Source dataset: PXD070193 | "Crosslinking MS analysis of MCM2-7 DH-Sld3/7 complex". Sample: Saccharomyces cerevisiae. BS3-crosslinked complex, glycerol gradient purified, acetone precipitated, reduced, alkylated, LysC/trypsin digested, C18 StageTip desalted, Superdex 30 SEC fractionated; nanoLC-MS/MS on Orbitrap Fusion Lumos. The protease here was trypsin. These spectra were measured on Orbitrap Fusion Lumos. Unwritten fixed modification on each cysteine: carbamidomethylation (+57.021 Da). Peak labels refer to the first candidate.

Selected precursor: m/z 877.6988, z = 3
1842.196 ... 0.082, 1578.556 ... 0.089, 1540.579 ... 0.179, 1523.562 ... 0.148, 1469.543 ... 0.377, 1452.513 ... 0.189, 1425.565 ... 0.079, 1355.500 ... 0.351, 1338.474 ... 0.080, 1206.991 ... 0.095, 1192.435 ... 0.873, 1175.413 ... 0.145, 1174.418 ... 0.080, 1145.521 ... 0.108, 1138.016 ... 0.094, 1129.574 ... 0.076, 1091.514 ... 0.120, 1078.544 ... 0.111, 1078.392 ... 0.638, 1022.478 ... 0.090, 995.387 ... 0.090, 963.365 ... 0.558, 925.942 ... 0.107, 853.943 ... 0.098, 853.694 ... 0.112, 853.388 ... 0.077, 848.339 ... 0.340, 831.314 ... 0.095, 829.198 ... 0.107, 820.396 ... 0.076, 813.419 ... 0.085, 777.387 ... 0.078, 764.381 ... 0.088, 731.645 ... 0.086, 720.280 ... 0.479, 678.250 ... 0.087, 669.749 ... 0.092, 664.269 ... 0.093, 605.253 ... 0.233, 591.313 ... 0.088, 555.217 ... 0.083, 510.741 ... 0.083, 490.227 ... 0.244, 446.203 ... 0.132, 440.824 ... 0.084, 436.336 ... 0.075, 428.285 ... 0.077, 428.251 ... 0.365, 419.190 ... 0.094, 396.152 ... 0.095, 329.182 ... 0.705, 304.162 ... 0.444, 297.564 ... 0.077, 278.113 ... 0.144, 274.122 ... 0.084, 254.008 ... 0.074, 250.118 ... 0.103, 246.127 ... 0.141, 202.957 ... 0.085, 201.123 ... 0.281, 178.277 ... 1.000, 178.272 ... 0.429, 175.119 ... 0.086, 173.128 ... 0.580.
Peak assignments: 173.128 a2+ | 175.119 y1+ | 201.123 b2+ | 250.118 int. YN-CO | 278.113 int. YN | 304.162 y2+ | 329.182 b3+ | 419.190 y3+ | 428.251 b4+ | 490.227 y4+ | 591.313 b5+ | 605.253 y5+ | 678.250 y11++ | 720.280 y6+ | 831.314 y7-NH3+ | 848.339 y7+ | 963.365 y8+ | 1078.392 y9+ | 1091.514 b10+ | 1145.521 b11-NH3+ | 1174.418 y10-H2O+ | 1175.413 y10-NH3+ | 1192.435 y10+ | 1206.991 y21-H2O++ | 1338.474 y11-NH3+ | 1355.500 y11+ | 1452.513 y12-NH3+ | 1469.543 y12+ | 1523.562 y13-NH3+ | 1540.579 y13+
Best candidate: SIQVYNSNNAANYNDDQDDADER (0.99)
Modified residues: none | Calculated mass: 2630.0753 Da | Precursor mass error: -0.3 ppm | Cleavages seen: 17 of 22 | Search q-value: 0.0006 | Taxon: Saccharomyces cerevisiae | Measured neutral mass: 2630.075 Da